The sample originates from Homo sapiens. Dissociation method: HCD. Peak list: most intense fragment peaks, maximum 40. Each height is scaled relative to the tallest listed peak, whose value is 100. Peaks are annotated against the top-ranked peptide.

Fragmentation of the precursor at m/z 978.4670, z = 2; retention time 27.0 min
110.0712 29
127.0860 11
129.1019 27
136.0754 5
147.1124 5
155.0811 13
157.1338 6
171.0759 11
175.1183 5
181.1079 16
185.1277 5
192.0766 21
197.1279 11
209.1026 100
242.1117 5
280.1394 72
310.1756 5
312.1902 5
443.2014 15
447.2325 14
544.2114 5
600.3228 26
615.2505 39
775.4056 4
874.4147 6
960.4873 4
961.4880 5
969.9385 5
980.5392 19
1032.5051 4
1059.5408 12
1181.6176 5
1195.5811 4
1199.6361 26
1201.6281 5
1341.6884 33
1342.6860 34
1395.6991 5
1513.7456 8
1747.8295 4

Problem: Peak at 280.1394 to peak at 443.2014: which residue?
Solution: The difference is 163.0620, which corresponds to tyrosine (Y), residue mass 163.0633.

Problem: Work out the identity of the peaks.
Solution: 147.1124 = y1 | 310.1756 = y2 | 447.2325 = y3 | 775.4056 = y6 | 1341.6884 = y12 | 1513.7456 = y14 | 1747.8295 = y16 | 874.4147 = y16²⁺ | 209.1026 = b2 | 280.1394 = b3 | 443.2014 = b4 | 615.2505 = b6 | 129.1019 = y1-H2O | 181.1079 = a2 | 110.0712 = imm H | 136.0754 = imm Y | 1342.6860 = y12+i

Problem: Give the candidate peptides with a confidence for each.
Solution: AHAYGDPNAGLNSQLHYK
Certainty: firm, 99%

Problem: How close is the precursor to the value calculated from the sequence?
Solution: Computed m/z 978.4716, giving -4.7 ppm error.

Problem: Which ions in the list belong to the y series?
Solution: y1, y2, y3, y6, y12, y14 and y16.

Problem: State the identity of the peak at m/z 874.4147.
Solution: Identity of m/z 874.4147: y16²⁺ - the last 16 residues (AYGDPNAGLNSQLHYK), charge 2+.

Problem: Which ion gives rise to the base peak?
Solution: The ion b2 accounts for m/z 209.1026: the first 2 residues (AH), charge 1+.